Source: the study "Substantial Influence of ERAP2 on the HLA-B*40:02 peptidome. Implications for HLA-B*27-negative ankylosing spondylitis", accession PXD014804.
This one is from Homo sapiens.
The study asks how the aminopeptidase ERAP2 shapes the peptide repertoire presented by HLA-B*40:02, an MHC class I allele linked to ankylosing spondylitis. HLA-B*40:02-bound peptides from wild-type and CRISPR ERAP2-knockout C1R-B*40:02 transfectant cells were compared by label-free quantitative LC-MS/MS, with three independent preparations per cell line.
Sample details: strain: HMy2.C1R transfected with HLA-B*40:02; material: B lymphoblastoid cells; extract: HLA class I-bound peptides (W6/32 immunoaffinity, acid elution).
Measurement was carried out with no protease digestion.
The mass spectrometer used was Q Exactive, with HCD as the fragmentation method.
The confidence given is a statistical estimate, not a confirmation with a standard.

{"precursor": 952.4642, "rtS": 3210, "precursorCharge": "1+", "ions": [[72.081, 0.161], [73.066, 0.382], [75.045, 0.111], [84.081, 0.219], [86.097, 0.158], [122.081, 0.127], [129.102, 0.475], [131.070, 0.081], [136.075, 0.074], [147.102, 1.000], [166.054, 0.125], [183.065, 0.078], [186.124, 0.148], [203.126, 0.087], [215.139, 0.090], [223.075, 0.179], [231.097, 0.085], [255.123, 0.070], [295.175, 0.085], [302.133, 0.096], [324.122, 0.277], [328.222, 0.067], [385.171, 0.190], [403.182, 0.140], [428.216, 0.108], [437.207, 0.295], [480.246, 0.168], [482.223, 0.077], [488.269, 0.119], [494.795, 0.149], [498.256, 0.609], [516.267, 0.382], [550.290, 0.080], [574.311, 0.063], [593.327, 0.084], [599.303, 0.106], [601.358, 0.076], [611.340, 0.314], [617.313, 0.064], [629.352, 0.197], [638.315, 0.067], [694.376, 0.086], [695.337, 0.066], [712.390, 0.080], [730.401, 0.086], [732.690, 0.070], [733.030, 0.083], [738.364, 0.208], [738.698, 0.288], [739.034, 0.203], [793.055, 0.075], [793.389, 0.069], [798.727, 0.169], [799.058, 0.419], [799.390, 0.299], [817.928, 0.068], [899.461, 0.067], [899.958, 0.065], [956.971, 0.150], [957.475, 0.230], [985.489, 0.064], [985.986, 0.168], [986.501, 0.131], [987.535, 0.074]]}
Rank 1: TEATLITGM(+15.99)
Chance of being right: 99%
Mods: oxidation on M9
Calculated mass: 951.4583 Da
Cleavages seen: 7 of 8
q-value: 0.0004
Protein match: Solute carrier organic anion transporter family member 4A1 (SLCO4A1, Q96BD0)
Measured neutral mass: 951.457 Da
Order not shown by the fragments: T1-E2
Explained peaks: {"86.097": "immonium L/I", "166.054": "y1", "223.075": "y2", "231.097": "b2", "302.133": "b3", "324.122": "y3", "328.222": "TLI internal", "385.171": "b4-H2O", "403.182": "b4", "437.207": "y4", "488.269": "a5", "498.256": "b5-H2O", "516.267": "b5", "550.290": "y5", "601.358": "a6", "611.340": "b6-H2O", "629.352": "b6", "712.390": "b7-H2O", "730.401": "b7"}